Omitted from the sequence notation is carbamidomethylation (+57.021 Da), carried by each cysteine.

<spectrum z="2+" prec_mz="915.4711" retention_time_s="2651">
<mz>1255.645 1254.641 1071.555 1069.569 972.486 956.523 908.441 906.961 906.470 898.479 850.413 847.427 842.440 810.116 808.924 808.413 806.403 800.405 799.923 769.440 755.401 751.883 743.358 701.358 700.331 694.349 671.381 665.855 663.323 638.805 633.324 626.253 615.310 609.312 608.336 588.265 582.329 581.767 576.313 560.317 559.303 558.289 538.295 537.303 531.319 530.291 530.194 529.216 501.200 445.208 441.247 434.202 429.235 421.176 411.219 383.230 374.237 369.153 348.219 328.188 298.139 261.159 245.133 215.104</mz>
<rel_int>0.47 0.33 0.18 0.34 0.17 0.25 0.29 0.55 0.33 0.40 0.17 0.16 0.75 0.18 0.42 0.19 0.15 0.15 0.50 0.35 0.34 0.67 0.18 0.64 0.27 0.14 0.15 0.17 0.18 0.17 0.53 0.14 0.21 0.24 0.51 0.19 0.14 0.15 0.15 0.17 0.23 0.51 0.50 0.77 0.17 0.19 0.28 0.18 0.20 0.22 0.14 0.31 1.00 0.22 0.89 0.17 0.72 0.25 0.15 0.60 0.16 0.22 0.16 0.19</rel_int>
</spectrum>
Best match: DVLTFGQNLSFAYINK
Match confidence: near certain, 99%
Alternatives: n/a
Calculated monoisotopic mass: 1828.9359 Da
Precursor mass error: -4.5 ppm
Explained intensity: 59%
Backbone bonds with an ion: 12 of 15
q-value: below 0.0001
Observed mass: 1828.928 Da
Stretches of unproven order: D1-V2, N8-L9, N15-K16
Assignments: y2 at 261.159; y3 at 374.237; y4 at 537.303; y5 at 608.336; y6 at 755.401; y7 at 842.440; y9 at 1069.569; y11 at 1254.641; y12++ at 701.358; y13++ at 751.883; y14++ at 808.413; b2 at 215.104; b3 at 328.188; b4 at 429.235; b5 at 576.313; b6 at 633.324; y14-NH3++ at 799.923; b4-H2O at 411.219; b5-H2O at 558.289; b6-H2O at 615.310; b7-H2O at 743.358; parent-H2O++ at 906.470; parent-NH3++ at 906.961; int(TFGQ) at 434.202; y11 M+1 at 1255.645

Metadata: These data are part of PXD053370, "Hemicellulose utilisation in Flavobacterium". Organism(s): Flavobacterium sp. F52. Sample details: strain: DSM2064 (UW101); material: whole cells; medium: minimal A medium with xyloglucan. Digestion enzyme: trypsin. MS used: Orbitrap Fusion.